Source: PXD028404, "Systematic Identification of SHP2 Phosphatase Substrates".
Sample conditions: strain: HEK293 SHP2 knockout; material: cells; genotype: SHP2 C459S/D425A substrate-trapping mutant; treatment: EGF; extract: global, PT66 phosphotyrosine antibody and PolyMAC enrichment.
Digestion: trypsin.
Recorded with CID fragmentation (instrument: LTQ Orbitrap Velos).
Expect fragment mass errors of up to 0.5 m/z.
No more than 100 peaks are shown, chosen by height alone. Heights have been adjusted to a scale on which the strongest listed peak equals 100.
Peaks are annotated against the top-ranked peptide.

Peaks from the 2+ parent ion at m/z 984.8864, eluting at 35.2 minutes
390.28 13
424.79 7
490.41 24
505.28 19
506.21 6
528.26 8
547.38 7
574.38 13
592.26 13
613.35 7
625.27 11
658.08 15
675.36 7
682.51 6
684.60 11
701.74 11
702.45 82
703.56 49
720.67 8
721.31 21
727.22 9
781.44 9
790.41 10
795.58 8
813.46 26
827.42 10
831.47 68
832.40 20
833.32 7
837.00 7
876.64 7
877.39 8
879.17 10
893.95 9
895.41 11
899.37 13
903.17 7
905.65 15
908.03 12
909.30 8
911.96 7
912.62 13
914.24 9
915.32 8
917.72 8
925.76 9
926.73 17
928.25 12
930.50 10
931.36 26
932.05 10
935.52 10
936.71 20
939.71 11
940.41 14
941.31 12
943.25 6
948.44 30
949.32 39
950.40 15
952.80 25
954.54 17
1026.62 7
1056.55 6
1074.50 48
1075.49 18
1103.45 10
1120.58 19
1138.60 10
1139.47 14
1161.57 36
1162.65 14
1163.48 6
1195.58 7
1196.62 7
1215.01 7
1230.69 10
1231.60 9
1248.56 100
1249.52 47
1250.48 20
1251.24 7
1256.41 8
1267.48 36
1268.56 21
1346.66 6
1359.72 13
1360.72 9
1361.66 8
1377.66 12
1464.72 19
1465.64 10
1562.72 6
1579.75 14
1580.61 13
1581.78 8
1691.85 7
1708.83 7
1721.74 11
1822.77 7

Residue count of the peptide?
Number of residues: 16.

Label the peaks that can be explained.
390.28 b3, 490.41 y4, 505.28 b4, 506.21 b4 isotope, 574.38 b5-H2O, 592.26 b5, 702.45 y6, 703.56 y6 isotope, 721.31 b6, 790.41 b7-H2O, 813.46 y7-H2O, 831.47 y7, 832.40 y7 isotope, 877.39 b8-H2O, 895.41 b8, 1056.55 y8-H2O, 1074.50 y8, 1075.49 y8 isotope, 1161.57 y9, 1162.65 y9 isotope, 1248.56 y10, 1249.52 y10 isotope, 1267.48 b10, 1268.56 b10 isotope, 1346.66 b11-H2O, 1377.66 y11, 1464.72 y12, 1465.64 y12 isotope, 1562.72 y13-NH3, 1579.75 y13, 1580.61 y13 isotope, 1708.83 y14, 1721.74 b14, 1822.77 b15

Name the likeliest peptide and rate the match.
M[Oxidation]LEDSESSY[Phospho]EPDELTK
ID confidence: 99%

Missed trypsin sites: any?
Zero missed sites.